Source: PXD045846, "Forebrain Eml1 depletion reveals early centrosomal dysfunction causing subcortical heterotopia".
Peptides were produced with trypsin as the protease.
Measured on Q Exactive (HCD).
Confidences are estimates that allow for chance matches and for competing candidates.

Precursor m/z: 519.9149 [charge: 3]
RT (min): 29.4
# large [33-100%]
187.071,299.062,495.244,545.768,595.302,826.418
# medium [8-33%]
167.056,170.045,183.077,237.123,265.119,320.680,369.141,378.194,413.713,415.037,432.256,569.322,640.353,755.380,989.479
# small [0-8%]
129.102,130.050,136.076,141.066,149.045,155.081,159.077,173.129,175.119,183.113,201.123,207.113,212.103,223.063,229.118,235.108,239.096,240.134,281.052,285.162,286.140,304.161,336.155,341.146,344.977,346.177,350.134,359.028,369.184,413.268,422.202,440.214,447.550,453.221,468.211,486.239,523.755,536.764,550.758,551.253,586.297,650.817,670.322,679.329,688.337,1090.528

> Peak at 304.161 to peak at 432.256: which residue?
The residue matching the gap of 128.095 is lysine (K), residue mass 128.095.

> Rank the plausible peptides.
[-17.0265]-QAGEVTYADAHKER
Probability correct: 99%

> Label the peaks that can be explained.
175.119 y1; 304.161 y2; 432.256 y3; 285.162 y4++; 640.353 y5; 320.680 y5++; 755.380 y6; 378.194 y6++; 826.418 y7; 413.713 y7++; 989.479 y8; 495.244 y8++; 1090.528 y9; 545.768 y9++; 595.302 y10++; 688.337 y12++; 183.077 b2; 369.141 b4; 468.211 b5; 369.184 y6-H2O++; 486.239 y8-H2O++; 536.764 y9-H2O++; 586.297 y10-H2O++; 650.817 y11-H2O++; 679.329 y12-H2O++; 155.081 a2; 212.103 a3; 341.146 a4; 440.214 a5; 159.077 internal GE-CO; 173.129 internal VT-CO; 183.113 internal VT-H2O; 187.071 internal GE; 201.123 internal VT; 207.113 internal YA-CO; 229.118 internal EV; 235.108 internal YA; 237.123 internal TY-CO; 265.119 internal TY; 286.140 internal GEV; 336.155 internal TYA; 350.134 internal YAD; 136.076 immonium Y

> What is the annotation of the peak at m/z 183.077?
At m/z 183.077 the ion is b2, which denotes the first 2 residues (QA), charge 1+.